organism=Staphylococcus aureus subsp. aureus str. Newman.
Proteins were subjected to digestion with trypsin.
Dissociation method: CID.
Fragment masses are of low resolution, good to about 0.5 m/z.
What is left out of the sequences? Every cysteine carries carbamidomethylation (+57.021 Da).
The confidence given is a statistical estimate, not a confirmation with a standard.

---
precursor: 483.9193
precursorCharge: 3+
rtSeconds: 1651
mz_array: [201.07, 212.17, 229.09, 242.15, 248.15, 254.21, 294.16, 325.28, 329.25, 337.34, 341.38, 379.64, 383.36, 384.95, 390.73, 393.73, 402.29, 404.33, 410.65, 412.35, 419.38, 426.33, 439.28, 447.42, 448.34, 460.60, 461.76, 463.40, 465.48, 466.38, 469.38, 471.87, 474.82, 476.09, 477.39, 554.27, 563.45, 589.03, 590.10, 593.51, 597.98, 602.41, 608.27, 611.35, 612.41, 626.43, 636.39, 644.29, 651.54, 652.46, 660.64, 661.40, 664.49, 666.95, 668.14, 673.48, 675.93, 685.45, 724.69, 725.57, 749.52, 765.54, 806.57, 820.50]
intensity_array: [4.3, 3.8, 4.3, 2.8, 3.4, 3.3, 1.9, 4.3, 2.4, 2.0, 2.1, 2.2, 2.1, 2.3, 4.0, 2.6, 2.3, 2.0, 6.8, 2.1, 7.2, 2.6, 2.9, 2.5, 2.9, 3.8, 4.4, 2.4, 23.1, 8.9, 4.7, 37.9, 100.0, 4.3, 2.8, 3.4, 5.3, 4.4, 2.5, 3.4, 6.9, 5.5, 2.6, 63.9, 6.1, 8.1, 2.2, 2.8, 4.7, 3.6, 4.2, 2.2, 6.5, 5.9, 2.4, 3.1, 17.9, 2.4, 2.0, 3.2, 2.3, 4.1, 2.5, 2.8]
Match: VENDKVTTSVETK (secure, 99%)
Modifications: none; Chemical formula: C60H104N16O25; Mass error: +0.1 ppm; Cleavages seen: 5 of 12; Taxon: Staphylococcus aureus; Neutral mass: 1448.736 Da
Fragment annotation:
mz,ion
325.28,b3-H2O
383.36,y7(2+)
563.45,y5
611.35,y11(2+)
664.49,y6
675.93,y12(2+)
685.45,b6
765.54,y7